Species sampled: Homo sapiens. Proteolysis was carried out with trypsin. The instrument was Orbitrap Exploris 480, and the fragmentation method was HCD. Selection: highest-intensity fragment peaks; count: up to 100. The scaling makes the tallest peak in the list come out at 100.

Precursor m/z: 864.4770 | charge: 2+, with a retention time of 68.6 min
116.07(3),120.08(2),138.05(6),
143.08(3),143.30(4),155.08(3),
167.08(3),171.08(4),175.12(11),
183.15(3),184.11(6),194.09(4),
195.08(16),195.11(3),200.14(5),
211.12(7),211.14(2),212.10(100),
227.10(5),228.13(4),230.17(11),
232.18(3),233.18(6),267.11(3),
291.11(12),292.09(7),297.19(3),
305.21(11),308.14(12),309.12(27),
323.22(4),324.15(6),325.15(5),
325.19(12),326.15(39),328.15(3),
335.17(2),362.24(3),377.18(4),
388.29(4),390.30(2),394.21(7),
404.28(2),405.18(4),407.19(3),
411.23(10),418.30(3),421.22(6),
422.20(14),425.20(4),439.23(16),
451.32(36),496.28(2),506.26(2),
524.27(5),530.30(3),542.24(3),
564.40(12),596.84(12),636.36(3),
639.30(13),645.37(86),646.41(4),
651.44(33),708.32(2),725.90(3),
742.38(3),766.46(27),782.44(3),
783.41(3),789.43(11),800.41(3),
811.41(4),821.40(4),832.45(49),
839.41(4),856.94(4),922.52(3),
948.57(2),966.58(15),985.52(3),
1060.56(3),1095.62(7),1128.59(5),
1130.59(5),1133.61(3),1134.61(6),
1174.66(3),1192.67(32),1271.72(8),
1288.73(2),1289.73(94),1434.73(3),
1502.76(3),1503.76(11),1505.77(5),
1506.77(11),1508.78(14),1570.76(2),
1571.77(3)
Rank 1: NPNLPPETVDSLK[TMTpro] 0.99
Error: -1.8 ppm
Matched intensity: 68%
Bond coverage: 10 of 12
From protein: Apolipoprotein D (APOD, P05090)
Observed mass: 1726.939 Da
Order not fixed by the main ion series: N1-P2, T8-V9
Peak identities:
451.32	y(1)
564.40	y(2)
651.44	y(3)
766.46	y(4)
966.58	y(6)
1095.62	y(7)
1192.67	y(8)
596.84	y(8)++
1289.73	y(9)
645.37	y(9)++
212.10	b(2)
326.15	b(3)
439.23	b(4)
948.57	y(6)-H2O
1174.66	y(8)-H2O
1271.72	y(9)-H2O
636.36	y(9)-H2O++
194.09	b(2)-H2O
195.08	b(2)-NH3
308.14	b(3)-H2O
309.12	b(3)-NH3
421.22	b(4)-H2O
422.20	b(4)-NH3
184.11	a(2)
411.23	a(4)
183.15	int LP-CO
195.11	int PP
200.14	int NL-CO
211.14	int LP
227.10	int PE
228.13	int NL
324.15	int PPE
325.19	int PNL
328.15	int PET
425.20	int PPET
524.27	int PPETV
542.24	int PETVD
639.30	int PPETVD
305.21	whole tag